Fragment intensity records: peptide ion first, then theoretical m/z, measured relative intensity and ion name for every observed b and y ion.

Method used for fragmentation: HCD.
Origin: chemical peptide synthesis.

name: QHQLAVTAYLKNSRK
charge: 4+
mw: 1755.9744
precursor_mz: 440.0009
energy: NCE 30
peaks:
  147.113: 28.00  # y1+
  249.161: 6.00  # y6+++
  266.125: 16.00  # b2+
  289.656: 5.00  # b5++
  303.214: 3.00  # y2+
  316.696: 6.00  # y5++
  373.238: 11.00  # y6++
  390.246: 3.00  # y3+
  394.183: 31.01  # b3+
  418.572: 3.00  # b11+++
  454.769: 34.01  # y7++
  455.273: 17.00  # y12+++
  490.288: 32.01  # y8++
  504.289: 32.01  # y4+
  507.267: 25.00  # b4+
  540.812: 100.00  # y9++
  578.305: 31.01  # b5+
  590.346: 52.00  # y10++
  625.864: 13.00  # y11++
  632.384: 31.01  # y5+
  677.373: 6.00  # b6+
  745.468: 14.00  # y6+
  908.531: 9.00  # y7+
  979.568: 6.00  # y8+

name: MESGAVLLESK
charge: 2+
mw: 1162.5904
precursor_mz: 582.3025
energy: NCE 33
peaks:
  147.113: 6.00  # y1+
  234.145: 31.01  # y2+
  261.090: 75.00  # b2+
  348.122: 10.00  # b3+
  363.187: 20.00  # y3+
  476.181: 4.00  # b5+
  476.271: 33.01  # y4+
  575.249: 1.00  # b6+
  589.356: 39.99  # y5+
  688.424: 23.00  # y6+
  759.461: 10.00  # y7+
  816.483: 24.00  # y8+
  903.515: 100.00  # y9+
  1032.557: 25.00  # y10+

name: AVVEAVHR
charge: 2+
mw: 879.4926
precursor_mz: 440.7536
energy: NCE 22
peaks:
  171.113: 48.00  # b2+
  175.119: 8.00  # y1+
  270.181: 15.00  # b3+
  306.167: 4.00  # y5++
  312.178: 9.00  # y2+
  355.701: 100.00  # y6++
  399.224: 7.00  # b4+
  405.235: 13.00  # y7++
  411.246: 13.00  # y3+
  470.261: 6.00  # b5+
  482.283: 30.00  # y4+
  569.329: 2.00  # b6+
  611.326: 54.00  # y5+
  706.388: 4.00  # b7+
  710.394: 77.00  # y6+

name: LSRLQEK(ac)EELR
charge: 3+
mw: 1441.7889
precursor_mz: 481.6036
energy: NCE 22
peaks:
  175.119: 6.00  # y1+
  201.123: 5.00  # b2+
  273.648: 2.00  # y4++
  288.203: 14.00  # y2+
  299.687: 10.00  # b5++
  357.224: 4.00  # b3+
  358.701: 14.00  # y5++
  364.208: 10.00  # b6++
  417.246: 25.00  # y3+
  423.222: 7.00  # y6++
  449.261: 32.01  # b7++
  470.309: 4.00  # b4+
  487.251: 4.00  # y7++
  513.783: 12.00  # b8++
  543.793: 3.00  # y8++
  546.288: 64.01  # y4+
  578.304: 7.00  # b9++
  598.367: 15.00  # b5+
  621.844: 27.00  # y9++
  634.846: 1.00  # b10++
  665.360: 100.00  # y10++
  716.394: 20.00  # y5+
  727.410: 12.00  # b6+
  845.436: 12.00  # y6+
  897.515: 3.00  # b7+

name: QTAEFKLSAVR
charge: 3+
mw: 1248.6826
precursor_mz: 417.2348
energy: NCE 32
peaks:
  175.119: 21.00  # y1+
  230.114: 2.00  # b2+
  273.174: 1.00  # y5++
  274.187: 7.00  # y2+
  337.221: 14.00  # y6++
  345.224: 18.99  # y3+
  410.756: 13.00  # y7++
  432.257: 100.00  # y4+
  475.277: 4.00  # y8++
  510.795: 11.00  # y9++
  545.341: 95.02  # y5+
  561.319: 3.00  # y10++
  673.436: 18.99  # y6+
  820.504: 9.00  # y7+
  949.547: 2.00  # y8+

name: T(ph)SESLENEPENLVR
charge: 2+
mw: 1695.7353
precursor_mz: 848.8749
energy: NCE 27
peaks:
  175.119: 15.00  # y1+
  269.053: 3.00  # b2+
  274.187: 8.00  # y2+
  387.271: 7.00  # y3+
  398.096: 5.00  # b3+
  501.314: 6.00  # y4+
  650.331: 5.00  # y11++
  727.410: 100.00  # y6+
  856.452: 25.00  # y7+
  970.495: 54.00  # y8+
  1099.538: 60.99  # y9+
  1212.622: 16.00  # y10+
  1299.654: 58.98  # y11+
  1428.697: 3.00  # y12+
  1515.729: 6.00  # y13+